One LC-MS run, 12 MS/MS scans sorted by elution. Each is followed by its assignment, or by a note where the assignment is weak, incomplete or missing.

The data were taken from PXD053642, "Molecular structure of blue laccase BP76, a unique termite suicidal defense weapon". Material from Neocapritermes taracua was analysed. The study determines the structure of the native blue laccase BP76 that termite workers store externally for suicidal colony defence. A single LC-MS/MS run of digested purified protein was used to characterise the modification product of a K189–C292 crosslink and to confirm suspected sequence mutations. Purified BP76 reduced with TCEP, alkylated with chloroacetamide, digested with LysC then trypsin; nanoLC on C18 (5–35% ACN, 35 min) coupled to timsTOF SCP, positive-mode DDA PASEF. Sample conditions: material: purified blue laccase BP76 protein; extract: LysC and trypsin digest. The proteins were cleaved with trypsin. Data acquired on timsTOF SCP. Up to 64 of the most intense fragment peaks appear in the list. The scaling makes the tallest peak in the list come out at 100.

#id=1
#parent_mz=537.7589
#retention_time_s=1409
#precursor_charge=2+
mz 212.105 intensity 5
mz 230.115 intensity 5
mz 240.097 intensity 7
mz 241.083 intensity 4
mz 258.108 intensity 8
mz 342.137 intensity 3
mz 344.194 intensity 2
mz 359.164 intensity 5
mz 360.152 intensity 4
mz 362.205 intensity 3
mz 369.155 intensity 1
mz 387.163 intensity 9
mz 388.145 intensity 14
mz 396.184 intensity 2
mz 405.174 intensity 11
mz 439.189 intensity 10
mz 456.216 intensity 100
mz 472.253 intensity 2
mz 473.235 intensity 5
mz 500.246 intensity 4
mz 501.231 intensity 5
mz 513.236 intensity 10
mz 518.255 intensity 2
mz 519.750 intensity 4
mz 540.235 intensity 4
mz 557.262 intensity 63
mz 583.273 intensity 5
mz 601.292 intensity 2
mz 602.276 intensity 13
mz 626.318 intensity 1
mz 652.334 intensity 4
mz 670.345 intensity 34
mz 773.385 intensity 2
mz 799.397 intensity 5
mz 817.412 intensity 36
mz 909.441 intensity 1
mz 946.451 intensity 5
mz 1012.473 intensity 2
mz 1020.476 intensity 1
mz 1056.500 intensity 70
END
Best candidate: QEFLTPSN(-17.03)R (confidence 0.70)
Matched peaks:
mz,ion
240.097,b2-H2O
241.083,b2-NH3
258.108,b2
342.137,y3-NH3
344.194,internal-FLT-H2O
359.164,y3
362.205,internal-FLT
387.163,b3-H2O
388.145,b3-NH3
405.174,b3
439.189,y4-NH3
456.216,y4
500.246,b4-H2O
501.231,b4-NH3
518.255,b4
540.235,y5-NH3
557.262,y5
601.292,b5-H2O
602.276,b5-NH3
652.334,y6-H2O
670.345,y6
799.397,y7-H2O
817.412,y7
946.451,y8

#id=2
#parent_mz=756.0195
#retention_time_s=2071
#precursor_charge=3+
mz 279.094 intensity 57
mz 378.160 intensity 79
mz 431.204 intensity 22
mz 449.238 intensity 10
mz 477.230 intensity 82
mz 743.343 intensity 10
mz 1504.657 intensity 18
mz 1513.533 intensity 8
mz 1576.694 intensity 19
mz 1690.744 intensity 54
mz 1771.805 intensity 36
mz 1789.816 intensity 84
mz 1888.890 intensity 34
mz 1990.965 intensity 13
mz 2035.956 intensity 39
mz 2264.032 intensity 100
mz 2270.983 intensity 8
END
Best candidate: YDVVVNANQ(+0.98)NPGTYWIHM(+15.99)K (confidence 0.30); else YDVVVNAN(+0.98)QNPGTYWIHM(+15.99)K (confidence 0.30); else YDVVVN(+0.98)ANQNPGTYWIHM(+15.99)K (confidence 0.15); else YDVVVNANQN(+0.98)PGTYWIHM(+15.99)K (confidence 0.10)
Matched peaks (first sequence):
mz,ion
279.094,b2
378.160,b3
431.204,y3
449.238,a4
477.230,b4
1576.694,y13
1690.744,y14
1771.805,y15-H2O
1789.816,y15
1888.890,y16

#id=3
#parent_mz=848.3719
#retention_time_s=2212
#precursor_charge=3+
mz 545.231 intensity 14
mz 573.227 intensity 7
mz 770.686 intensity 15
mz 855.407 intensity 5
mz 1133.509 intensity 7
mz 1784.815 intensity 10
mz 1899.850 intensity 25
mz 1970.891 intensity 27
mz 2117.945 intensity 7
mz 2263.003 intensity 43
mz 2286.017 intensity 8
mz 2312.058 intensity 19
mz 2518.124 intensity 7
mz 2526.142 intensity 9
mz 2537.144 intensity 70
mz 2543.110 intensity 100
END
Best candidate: YDFFAN(+0.98)NEGTLYWHSHDGLQK (confidence 0.25); else YDFFANNEGTLYWHSHDGLQ(+0.98)K (confidence 0.15); else YDFFANN(+0.98)EGTLYWHSHDGLQK (confidence 0.10)
Matched peaks (first sequence):
mz,ion
545.231,a4
573.227,b4
1784.815,y15
1899.850,y16
1970.891,y17
2117.945,y18
2543.110,precursor

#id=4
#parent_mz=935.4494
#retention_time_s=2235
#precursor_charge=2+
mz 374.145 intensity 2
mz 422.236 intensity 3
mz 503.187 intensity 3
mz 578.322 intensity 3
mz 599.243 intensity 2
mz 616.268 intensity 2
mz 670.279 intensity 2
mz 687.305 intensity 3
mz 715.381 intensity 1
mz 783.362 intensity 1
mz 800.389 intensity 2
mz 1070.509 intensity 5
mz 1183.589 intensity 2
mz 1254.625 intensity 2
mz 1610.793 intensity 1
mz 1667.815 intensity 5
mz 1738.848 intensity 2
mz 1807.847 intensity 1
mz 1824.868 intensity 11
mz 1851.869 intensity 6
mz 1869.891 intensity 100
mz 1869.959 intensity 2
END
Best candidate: MAGNELAIHW(+31.99)HGVFQK (confidence 0.90)
Mods: dioxidation on W10
Calculated mass: 1868.8992 Da
Intensity explained: 88%
Residues the ladder does not order: H9-W10, G12-V13, F14-K16
Matched peaks:
mz,ion
374.145,b4
422.236,y3
503.187,b5
578.322,y5
599.243,b6-NH3
616.268,b6
670.279,b7-NH3
687.305,b7
715.381,y6
783.362,b8-NH3
800.389,b8
1070.509,y8
1183.589,y9
1254.625,y10
1610.793,y13
1667.815,y14
1738.848,y15
1869.891,precursor

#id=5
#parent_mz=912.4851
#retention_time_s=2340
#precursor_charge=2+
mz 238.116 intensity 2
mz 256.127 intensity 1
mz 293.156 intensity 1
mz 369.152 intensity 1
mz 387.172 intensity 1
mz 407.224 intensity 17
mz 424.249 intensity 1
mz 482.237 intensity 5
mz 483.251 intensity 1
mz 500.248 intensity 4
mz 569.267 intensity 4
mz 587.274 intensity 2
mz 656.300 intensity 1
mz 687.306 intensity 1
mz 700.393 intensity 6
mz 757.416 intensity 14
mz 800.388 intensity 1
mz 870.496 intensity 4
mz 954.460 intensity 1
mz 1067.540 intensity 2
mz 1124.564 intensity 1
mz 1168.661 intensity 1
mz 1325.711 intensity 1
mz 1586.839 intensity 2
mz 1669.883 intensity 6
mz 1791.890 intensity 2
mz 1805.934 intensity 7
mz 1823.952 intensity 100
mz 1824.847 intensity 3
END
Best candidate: unassigned

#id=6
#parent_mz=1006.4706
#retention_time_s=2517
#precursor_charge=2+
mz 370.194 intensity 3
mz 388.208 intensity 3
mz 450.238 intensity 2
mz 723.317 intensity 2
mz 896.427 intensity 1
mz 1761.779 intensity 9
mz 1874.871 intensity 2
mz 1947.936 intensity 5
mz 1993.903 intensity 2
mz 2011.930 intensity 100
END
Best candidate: HLHGYDFFVIAM(+15.99)DQFR (confidence 0.90)
Mods: oxidation on M12
Calculated mass: 2010.9411 Da
Intensity explained: 95%
Residues the ladder does not order: G4-D6, F7-V9, I10-D13, Q14-R16
Matched peaks:
mz,ion
370.194,b3-H2O
388.208,b3
450.238,y3
723.317,b6
896.427,y7
1761.779,y14
1874.871,y15
2011.930,precursor

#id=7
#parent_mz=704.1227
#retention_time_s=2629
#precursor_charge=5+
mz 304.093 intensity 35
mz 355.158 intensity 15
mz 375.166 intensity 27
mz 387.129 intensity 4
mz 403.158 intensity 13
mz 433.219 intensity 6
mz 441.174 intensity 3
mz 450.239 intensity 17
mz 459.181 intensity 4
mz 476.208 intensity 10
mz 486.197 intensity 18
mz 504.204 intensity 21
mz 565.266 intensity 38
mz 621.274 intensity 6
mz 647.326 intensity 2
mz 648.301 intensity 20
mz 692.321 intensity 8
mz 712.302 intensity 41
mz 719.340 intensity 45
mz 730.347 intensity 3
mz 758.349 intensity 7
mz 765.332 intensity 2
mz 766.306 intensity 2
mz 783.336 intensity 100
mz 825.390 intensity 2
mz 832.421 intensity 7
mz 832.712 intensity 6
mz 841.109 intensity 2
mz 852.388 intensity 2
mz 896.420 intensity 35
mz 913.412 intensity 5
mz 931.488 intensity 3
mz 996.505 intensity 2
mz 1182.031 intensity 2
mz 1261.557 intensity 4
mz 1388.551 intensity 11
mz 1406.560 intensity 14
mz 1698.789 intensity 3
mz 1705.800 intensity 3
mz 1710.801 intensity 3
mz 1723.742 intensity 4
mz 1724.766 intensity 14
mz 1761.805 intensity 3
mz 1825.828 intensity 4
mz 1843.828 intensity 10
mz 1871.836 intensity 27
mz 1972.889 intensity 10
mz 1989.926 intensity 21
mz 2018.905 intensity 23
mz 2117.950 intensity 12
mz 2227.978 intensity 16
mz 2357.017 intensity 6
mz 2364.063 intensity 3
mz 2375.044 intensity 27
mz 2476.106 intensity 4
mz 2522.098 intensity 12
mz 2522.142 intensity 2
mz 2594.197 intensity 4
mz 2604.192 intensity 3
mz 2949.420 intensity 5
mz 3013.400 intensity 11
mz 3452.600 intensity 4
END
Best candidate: MGDVTPASDLHHPFHLHGYDFFVIAM(+15.99)DQFR (confidence 0.90)
Mods: oxidation on M26
Calculated mass: 3515.6180 Da
Intensity explained: 64%
Residues the ladder does not order: M1-D3, P6-H12, P13-L16, H17-D20, Q28-R30
Matched peaks:
mz,ion
304.093,b3
375.166,a4
403.158,b4
433.219,y3-NH3
450.239,y3
486.197,b5-H2O
504.204,b5
565.266,y4
648.301,y5-CH4SO
712.302,y5
719.340,y6-CH4SO
765.332,y6-H2O
766.306,y6-NH3
783.336,y6
832.421,y7-CH4SO
896.420,y7
931.488,y8-CH4SO
1261.557,b12
1761.805,y14
2227.978,b20
2357.017,b21-H2O
2375.044,b21
2522.142,b22
3013.400,y25

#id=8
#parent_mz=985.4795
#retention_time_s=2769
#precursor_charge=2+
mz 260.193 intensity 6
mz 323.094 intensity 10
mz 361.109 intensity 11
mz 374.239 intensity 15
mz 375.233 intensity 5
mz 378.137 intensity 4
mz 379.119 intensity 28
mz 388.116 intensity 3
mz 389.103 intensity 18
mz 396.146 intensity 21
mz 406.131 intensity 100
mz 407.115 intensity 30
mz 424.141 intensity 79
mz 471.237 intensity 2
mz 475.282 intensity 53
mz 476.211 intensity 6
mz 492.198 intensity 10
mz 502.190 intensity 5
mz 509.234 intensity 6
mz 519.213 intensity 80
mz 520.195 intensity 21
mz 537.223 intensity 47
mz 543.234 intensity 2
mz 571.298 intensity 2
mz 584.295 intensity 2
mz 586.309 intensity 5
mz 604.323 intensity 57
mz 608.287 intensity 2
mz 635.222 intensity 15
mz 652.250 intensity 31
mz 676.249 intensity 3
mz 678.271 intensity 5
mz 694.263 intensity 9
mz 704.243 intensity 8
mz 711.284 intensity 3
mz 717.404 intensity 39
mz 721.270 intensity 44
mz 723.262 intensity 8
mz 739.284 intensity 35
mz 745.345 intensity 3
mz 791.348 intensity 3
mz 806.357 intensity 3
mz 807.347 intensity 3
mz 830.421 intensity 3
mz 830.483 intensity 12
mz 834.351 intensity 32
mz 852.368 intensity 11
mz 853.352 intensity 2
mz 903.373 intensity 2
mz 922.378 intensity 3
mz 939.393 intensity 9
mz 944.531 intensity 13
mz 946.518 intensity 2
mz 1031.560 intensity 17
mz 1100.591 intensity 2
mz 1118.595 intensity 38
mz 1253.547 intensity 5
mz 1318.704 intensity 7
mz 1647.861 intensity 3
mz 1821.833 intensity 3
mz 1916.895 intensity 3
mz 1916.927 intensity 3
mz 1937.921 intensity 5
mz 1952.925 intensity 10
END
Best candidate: NGETLDSISSNLLETNLK, carrying a sodium ion in place of a proton (+21.982 Da) at an undetermined site (confidence 0.90)
Matched peaks:
mz,ion
260.193,y2
323.094,b3
374.239,y3
396.146,a4
406.131,b4-H2O
407.115,b4-NH3
424.141,b4
475.282,y4
519.213,b5-H2O
520.195,b5-NH3
537.223,b5
586.309,y5-H2O
604.323,y5
635.222,b6-NH3
652.250,b6
711.284,a7
717.404,y6
721.270,b7-H2O
739.284,b7
830.483,y7
834.351,b8-H2O
852.368,b8
922.378,b9-NH3
939.393,b9
944.531,y8
1031.560,y9
1100.591,y10-H2O
1118.595,y10
1253.547,b12
1318.704,y12
1647.861,y15

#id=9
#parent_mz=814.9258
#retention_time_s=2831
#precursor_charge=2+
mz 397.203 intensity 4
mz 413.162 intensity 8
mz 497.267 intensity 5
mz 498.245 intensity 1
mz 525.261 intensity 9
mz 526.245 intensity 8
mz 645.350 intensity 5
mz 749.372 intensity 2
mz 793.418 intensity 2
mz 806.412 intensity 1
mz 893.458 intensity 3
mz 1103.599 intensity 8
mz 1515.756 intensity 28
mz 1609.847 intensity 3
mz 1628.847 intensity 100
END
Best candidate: LPGQ(+0.98)EPITFLLEDR (confidence 0.85)
Mods: deamidation on Q4
Calculated mass: 1627.8457 Da
Intensity explained: 36%
Residues the ladder does not order: P2-Q4, P6-I7, T8-F9, L10-R14
Matched peaks:
mz,ion
397.203,b4
413.162,internal-PGQ(+0.98)E
526.245,b5
645.350,y5
749.372,y13-H2O++
806.412,precursor-NH3++
893.458,y7
1103.599,y9
1515.756,y13

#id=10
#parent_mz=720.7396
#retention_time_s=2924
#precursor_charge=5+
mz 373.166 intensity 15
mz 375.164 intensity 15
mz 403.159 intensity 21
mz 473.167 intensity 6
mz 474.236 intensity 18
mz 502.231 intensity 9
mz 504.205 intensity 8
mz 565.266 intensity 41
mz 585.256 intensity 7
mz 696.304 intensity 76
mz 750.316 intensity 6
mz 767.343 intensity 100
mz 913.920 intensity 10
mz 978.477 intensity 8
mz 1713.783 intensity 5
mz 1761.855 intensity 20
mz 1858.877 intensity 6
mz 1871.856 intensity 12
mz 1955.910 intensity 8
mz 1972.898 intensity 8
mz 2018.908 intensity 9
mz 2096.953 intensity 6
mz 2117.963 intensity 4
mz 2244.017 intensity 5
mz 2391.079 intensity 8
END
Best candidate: VMGDVTPASDLHHPFHLHGYDFFVIAMDQFR (confidence 0.60)
Matched peaks:
mz,ion
373.166,internal-GDVT
375.164,y6-H2O++
403.159,b4
474.236,a5
502.231,b5
565.266,y4
585.256,b6-H2O
696.304,y5
750.316,y6-NH3
767.343,y6
1858.877,y15

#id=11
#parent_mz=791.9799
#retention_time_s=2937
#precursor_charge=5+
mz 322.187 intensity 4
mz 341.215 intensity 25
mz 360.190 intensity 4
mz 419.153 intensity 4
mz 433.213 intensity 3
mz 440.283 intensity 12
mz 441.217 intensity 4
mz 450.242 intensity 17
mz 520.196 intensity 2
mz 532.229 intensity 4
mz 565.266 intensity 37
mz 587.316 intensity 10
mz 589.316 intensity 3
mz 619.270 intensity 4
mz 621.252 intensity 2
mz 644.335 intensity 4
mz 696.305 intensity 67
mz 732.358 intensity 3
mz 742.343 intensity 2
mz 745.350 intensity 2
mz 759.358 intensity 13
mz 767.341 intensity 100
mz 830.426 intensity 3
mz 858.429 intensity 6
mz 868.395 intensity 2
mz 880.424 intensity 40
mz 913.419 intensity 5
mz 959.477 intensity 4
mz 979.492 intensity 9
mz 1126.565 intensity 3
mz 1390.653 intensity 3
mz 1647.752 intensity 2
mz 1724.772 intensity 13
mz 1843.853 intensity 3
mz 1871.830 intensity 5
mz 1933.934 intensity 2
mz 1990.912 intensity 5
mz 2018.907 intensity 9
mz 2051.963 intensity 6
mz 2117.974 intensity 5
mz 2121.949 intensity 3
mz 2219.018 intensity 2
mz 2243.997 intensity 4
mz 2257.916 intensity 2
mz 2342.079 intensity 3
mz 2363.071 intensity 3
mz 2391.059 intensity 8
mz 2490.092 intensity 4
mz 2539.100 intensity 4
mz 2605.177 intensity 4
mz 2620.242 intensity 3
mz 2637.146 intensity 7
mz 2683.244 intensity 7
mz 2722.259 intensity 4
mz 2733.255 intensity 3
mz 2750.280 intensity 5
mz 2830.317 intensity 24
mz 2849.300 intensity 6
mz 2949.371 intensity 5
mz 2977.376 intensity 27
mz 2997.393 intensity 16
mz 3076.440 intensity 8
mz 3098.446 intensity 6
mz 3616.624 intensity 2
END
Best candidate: VQIVM(+15.99)GDVTPASDLHHPFHLHGYDFFVIAMDQFR (confidence 0.90)
Mods: oxidation on M5
Calculated mass: 3954.8974 Da
Intensity explained: 75%
Residues the ladder does not order: V1-I3, P10-D24, F33-R34
Matched peaks:
mz,ion
322.187,y2
341.215,b3
360.190,internal-IVM(+15.99)
419.153,internal-VM(+15.99)GD
433.213,y3-NH3
440.283,b4
450.242,y3
565.266,y4
587.316,b5
644.335,b6
696.305,y5
742.343,b7-NH3
759.358,b7
767.341,y6
858.429,b8
880.424,y7
959.477,b9
979.492,y8
1126.565,y9
1647.752,y28-H2O++
2683.244,b24
2830.317,b25
2949.371,a26
2977.376,b26
2997.393,y25
3076.440,b27
3098.446,y26

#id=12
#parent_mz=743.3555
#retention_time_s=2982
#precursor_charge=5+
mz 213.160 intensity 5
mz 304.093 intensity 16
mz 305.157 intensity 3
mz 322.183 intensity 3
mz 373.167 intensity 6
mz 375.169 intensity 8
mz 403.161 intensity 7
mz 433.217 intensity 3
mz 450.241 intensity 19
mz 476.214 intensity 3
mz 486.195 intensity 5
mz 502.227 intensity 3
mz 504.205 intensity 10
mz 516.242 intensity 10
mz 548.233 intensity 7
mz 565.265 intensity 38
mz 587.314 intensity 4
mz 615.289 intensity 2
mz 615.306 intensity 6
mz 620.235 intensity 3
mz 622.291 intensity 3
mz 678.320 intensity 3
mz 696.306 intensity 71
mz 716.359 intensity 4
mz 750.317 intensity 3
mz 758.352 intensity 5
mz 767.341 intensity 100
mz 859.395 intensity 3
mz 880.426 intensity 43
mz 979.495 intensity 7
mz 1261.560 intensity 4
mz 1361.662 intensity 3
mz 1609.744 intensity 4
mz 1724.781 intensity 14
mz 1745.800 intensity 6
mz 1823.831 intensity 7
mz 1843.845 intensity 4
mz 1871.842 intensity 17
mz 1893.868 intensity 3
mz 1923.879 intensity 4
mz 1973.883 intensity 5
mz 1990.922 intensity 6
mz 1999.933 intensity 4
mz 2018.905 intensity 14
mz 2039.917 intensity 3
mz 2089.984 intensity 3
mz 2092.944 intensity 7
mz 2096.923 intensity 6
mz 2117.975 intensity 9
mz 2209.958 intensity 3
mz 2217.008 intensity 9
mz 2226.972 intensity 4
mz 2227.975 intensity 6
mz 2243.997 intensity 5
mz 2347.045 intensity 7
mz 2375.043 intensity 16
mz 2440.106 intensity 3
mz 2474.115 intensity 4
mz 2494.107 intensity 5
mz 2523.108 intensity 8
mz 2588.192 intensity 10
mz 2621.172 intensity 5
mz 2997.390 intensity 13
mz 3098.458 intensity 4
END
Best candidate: IVMGDVTPASDLHHPFHLHGYDFFVIAMDQFR (confidence 0.90)
Mods: none
Calculated mass: 3711.7755 Da
Intensity explained: 62%
Residues the ladder does not order: I1-V2, M3-D5, P8-F16, H17-L18, H19-D22, F31-R32
Matched peaks:
mz,ion
213.160,b2
304.093,internal-MGD
305.157,y2-NH3
322.183,y2
373.167,internal-GDVT
375.169,y6-H2O++
403.161,internal-VMGD
433.217,y3-NH3
450.241,y3
516.242,b5
548.233,y4-NH3
565.265,y4
587.314,a6
615.306,b6
696.306,y5
716.359,b7
750.317,y6-NH3
767.341,y6
859.395,b16++
880.426,y7
979.495,y8
1745.800,y14
2440.106,b22
2997.390,y25
3098.458,y26